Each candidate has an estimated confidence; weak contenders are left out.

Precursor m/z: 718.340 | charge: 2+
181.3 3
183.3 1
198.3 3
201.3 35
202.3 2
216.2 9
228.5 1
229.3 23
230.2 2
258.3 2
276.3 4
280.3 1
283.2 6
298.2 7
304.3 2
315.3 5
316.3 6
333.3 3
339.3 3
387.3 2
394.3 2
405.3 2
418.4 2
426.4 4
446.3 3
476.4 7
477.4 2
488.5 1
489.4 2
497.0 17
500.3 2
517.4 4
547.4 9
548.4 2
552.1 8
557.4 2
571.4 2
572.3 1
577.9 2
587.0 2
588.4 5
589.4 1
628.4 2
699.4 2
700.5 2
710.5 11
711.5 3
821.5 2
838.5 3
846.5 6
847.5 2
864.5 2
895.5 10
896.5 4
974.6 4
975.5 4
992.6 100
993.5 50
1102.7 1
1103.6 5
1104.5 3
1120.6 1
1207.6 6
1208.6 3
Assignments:
* 201.3 = a2
* 229.3 = b2
* 258.3 = y2-H2O
* 276.3 = y2
* 298.2 = b3-H2O
* 316.3 = b3
* 387.3 = y3-H2O
* 405.3 = y3
* 426.4 = b4-H2O
* 476.4 = y4
* 477.4 = y4 isotope
* 497.0 = y9^2+
* 547.4 = y5
* 548.4 = y5 isotope
* 552.1 = y10-H2O^2+
* 710.5 = y6
* 711.5 = y6 isotope
* 838.5 = y7
* 895.5 = y8
* 896.5 = y8 isotope
* 974.6 = y9-H2O
* 992.6 = y9
* 993.5 = y9 isotope
* 1102.7 = y10-H2O
* 1103.6 = y10-NH3
* 1104.5 = y10-NH3 isotope
* 1207.6 = y11
* 1208.6 = y11 isotope
Candidate sequences:
  DLSQPGQYAAEEK: very strong
Modified residues: none | Calculated mass: 1434.6627 Da | Matched intensity: 78% | Bond coverage: 10 of 12 | Neutral mass: 1434.665 Da

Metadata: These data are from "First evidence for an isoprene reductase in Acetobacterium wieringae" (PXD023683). An anaerobic enrichment culture dominated by Acetobacterium wieringae (with a minor Comamonas sp.) was grown on H2/bicarbonate with or without isoprene to find proteins involved in isoprene reduction to methylbutene. Label-free comparative metaproteomics of replicate cultures from both conditions was combined with metagenome-assembled genomes. Sample details: organism: enrichment culture (Acetobacterium wieringae and Comamonas sp.); material: cells; medium: H2/bicarbonate minimal medium; treatment: no isoprene; time: 10 days. The sample was digested using trypsin. Which instrument and fragmentation? Orbitrap Fusion Lumos and HCD. Low-resolution MS/MS; allow 0.5 m/z on fragment masses.